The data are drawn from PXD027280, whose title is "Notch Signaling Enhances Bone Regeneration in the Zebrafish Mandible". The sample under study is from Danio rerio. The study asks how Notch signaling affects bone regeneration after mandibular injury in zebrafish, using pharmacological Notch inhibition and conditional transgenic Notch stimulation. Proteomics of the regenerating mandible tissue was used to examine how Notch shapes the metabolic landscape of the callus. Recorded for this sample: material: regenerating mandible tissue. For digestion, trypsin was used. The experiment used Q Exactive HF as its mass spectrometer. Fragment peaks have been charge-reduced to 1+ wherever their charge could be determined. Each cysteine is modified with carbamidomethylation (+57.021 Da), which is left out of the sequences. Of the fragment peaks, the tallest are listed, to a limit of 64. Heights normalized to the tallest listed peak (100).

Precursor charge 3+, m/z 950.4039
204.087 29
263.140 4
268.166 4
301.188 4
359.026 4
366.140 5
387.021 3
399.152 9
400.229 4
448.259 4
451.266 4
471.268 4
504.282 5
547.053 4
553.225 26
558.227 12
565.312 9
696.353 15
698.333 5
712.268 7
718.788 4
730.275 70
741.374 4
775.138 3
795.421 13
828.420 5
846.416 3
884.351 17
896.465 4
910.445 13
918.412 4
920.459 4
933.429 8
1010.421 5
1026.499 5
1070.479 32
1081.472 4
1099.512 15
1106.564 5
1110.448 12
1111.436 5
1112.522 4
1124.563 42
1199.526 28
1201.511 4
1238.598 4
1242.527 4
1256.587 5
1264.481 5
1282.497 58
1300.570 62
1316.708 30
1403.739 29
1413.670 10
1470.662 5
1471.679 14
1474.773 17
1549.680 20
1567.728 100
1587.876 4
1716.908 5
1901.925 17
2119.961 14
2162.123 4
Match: GDGGRDGDPGPEGDPGLTECDVMNYIR [confident]
Molecular formula: C115H177N35O46S2 | Monoisotopic mass: 2848.2028 Da | Precursor error: -4.5 ppm | Intensity explained: 59% | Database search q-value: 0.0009
Marked peaks: y3 451.266 | y4 565.312 | y5 696.353 | y6 795.421 | y7 910.445 | y8 1070.479 | y9 1199.526 | y10 1300.570 | y12 1470.662 | y13 1567.728 | y19 2119.961 | b6 558.227 | b8 730.275 | b10 884.351 | b12 1110.448 | b14 1282.497 | b16^2 718.788 | y11-H2O^2 698.333 | b8-H2O 712.268 | b14-H2O 1264.481 | internal PGL 268.166 | internal PEGD 399.152 | internal PGPEGD 553.225